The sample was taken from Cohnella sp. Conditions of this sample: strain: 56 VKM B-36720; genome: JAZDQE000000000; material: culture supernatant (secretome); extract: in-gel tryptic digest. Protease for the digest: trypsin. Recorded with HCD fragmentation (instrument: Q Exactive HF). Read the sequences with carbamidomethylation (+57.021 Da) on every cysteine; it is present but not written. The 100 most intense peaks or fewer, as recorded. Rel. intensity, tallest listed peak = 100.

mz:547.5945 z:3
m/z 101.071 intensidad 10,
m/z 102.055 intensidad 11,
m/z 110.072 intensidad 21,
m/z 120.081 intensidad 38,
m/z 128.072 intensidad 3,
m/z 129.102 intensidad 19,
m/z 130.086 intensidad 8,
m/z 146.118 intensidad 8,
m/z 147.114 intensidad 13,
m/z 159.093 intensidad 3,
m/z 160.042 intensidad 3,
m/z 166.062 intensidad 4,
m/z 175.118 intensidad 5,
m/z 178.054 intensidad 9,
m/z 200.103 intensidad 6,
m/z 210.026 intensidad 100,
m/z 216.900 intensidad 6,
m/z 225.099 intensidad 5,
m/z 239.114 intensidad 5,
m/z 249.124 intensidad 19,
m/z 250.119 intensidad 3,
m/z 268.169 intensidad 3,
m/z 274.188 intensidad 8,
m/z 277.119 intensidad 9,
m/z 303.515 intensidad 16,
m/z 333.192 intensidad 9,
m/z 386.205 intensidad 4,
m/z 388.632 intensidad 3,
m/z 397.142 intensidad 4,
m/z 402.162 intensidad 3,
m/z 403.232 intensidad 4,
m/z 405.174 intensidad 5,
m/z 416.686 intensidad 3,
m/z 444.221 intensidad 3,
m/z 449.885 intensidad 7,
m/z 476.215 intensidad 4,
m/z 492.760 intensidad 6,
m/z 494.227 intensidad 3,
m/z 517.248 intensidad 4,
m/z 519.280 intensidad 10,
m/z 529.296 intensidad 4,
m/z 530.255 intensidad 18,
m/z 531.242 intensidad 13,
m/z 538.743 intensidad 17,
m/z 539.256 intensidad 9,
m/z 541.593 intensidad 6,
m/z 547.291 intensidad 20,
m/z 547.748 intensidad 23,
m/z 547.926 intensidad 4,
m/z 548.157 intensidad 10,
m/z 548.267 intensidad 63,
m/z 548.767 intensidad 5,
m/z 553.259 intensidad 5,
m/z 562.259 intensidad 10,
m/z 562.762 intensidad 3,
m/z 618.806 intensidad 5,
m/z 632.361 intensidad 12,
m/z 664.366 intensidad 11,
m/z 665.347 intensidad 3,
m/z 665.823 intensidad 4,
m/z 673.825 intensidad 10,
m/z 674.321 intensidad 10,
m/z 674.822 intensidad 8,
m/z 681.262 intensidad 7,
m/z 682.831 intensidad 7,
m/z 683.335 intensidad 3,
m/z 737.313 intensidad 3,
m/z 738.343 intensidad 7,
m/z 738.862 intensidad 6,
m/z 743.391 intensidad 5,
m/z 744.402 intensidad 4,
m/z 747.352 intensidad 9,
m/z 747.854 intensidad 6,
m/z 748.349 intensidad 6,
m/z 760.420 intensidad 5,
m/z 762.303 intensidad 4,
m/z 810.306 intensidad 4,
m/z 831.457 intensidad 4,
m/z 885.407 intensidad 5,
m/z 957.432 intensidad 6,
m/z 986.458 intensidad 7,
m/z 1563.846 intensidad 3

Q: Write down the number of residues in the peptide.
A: It contains 13 residues.

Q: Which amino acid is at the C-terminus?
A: Arginine, written R.

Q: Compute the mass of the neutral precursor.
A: Take the m/z, subtract 1.00728, multiply what remains by 3, and you get 1639.762 Da.

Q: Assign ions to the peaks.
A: 101.07 is immonium Q | 102.06 is immonium E | 110.07 is immonium H | 120.08 is immonium F | 175.12 is y1 | 249.12 is a2 | 274.19 is y2 | 277.12 is b2 | 386.21 is y3-NH3 | 403.23 is y3 | 405.17 is b3 | 541.59 is precursor-H2O³⁺ | 553.26 is b9-H2O²⁺ | 562.26 is b9²⁺ | 562.76 is b9²⁺ isotope | 618.81 is y10²⁺ | 673.83 is y11-H2O²⁺ | 674.32 is y11-H2O²⁺ isotope | 674.82 is y11-H2O²⁺ 2nd isotope | 682.83 is y11²⁺ | 683.34 is y11²⁺ isotope | 738.34 is b6-H2O | 747.35 is y12²⁺ | 747.85 is y12²⁺ isotope | 748.35 is y12²⁺ 2nd isotope | 885.41 is y7 | 986.46 is y8

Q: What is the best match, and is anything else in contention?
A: FEQIHTHTEDEVR 99%
Likely also present: AHDENNEAQIGDTVK/3 at m/z 547.59, with 147.11 is y1 | 519.28 is y5 | 632.36 is y6 | 681.26 is b6 | 760.42 is y7 | 810.31 is b7 | 831.46 is y8